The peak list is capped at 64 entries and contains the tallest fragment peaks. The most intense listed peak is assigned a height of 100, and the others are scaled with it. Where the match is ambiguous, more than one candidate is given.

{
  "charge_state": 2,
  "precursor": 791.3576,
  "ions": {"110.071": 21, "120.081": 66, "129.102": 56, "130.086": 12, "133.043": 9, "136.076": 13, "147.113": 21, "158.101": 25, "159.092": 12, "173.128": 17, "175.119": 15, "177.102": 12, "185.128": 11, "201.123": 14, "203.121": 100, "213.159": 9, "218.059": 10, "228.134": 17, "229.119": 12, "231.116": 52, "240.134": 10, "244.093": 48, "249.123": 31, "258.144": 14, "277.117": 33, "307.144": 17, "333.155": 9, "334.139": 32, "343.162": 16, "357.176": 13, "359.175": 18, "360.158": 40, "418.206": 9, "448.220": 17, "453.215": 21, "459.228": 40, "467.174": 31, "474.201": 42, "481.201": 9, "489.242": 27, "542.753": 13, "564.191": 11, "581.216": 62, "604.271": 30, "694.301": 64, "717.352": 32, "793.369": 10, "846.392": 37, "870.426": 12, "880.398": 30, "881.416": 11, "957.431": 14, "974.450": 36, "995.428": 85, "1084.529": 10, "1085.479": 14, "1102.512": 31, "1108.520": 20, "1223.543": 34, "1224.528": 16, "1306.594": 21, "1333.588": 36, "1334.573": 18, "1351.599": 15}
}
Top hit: MVQDIDSVINC(cam)C(cam)K [0.99]
Chemical formula: C63H108N18O23S3; Theoretical neutral mass: 1580.6997 Da; Protein match: Glutathione peroxidase (NEMVEDRAFT_v1g238222, A7RH41); Position in protein: 181-193; Species: Nematostella vectensis; Precursor neutral mass: 1580.701 Da; Stretches of unproven order: M1-V2
Fragment matches:
ion	m/z
a_2	203.121
y_8	995.428
y_5	694.301
y_4	581.216
y_1-H2O	129.102
b_2	231.116
internal-QD	244.093
b_4	474.201
y_11-H2O	1333.588
y_10	1223.543
y_3	467.174
y_7	880.398
y_1	147.113
y_9	1108.520
b_3	359.175
y_11-NH3	1334.573
internal-VQ	228.134
y_2	307.144
internal-VQD	343.162
y_11	1351.599
internal-DI-CO	201.123
internal-QDI	357.176
internal-DI	229.119
y_1-NH3	130.086
y_4-NH3	564.191
y_6	793.369
immonium C(cam)	133.043
internal-VI	213.159

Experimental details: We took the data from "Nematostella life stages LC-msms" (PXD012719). The sample is from Nematostella vectensis. Digestion of the proteins employed trypsin. The instrument in this experiment was Q Exactive. Note that fragments of known charge are reported as if singly charged.